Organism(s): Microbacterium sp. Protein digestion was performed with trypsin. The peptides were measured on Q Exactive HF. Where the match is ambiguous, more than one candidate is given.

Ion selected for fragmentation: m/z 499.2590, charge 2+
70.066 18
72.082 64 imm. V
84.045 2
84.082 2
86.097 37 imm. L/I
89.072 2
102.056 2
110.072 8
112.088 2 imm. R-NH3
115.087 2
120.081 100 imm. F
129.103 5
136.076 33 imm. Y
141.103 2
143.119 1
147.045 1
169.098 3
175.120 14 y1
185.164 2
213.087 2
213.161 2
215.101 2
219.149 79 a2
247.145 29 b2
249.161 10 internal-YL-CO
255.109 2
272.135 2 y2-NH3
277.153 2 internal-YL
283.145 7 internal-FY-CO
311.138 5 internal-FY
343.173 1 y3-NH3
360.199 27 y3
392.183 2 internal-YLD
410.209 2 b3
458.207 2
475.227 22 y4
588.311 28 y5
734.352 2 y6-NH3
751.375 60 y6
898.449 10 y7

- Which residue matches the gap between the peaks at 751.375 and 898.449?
  The two peaks differ by 147.074; this matches phenylalanine (F), residue mass 147.068.

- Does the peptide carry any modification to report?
  Nope.

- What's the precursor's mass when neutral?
  The value is 996.503 Da, the product of (m/z − 1.00728) and 2.

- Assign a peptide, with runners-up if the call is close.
  VFYLDANR, probability 0.99

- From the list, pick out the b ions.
  b2 and b3.

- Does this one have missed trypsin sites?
  There are none.

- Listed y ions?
  y1, y3, y4, y5, y6 and y7.

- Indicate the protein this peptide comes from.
  ABC transporter ATP-binding protein (MTE01_29440, A0A4Y3QQ05, Microbacterium testaceum), residues 281 to 288 (not unique: other genes encoding it, 5).